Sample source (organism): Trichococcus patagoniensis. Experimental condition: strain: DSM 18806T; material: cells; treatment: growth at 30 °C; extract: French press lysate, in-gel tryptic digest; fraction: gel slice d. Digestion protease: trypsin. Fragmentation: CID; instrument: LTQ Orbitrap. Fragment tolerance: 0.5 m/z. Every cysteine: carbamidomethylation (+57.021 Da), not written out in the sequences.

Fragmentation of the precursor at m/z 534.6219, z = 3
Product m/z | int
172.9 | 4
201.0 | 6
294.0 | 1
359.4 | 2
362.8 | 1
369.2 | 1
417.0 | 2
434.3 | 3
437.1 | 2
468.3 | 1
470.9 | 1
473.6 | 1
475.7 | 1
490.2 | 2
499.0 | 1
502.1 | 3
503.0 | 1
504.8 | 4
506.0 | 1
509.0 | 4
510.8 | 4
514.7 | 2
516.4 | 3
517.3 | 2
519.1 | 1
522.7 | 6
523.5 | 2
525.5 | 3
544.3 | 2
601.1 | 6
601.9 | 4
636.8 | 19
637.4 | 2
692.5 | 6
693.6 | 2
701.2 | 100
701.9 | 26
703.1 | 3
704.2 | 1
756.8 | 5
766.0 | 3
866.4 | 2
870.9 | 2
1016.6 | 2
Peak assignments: 201.0 is b2+, 509.0 is y10++, 544.3 is y11++, 636.8 is y13++, 692.5 is y14-H2O++, 701.2 is y14++, 766.0 is y15++, 1016.6 is y10+
Proposed sequence: AEEANAATISALKGQK (probable, 90%)
Modified residues: none; Elemental formula: C67H116N20O25; Monoisotopic mass: 1600.8420 Da; Backbone bonds with an ion: 5 of 15; Protein match: Large ribosomal subunit protein bL9 (rplI, A0A2T5III4); Organism: Trichococcus patagoniensis; Neutral mass: 1600.844 Da; Order not fixed by the main ion series: A4-N5, A7-K16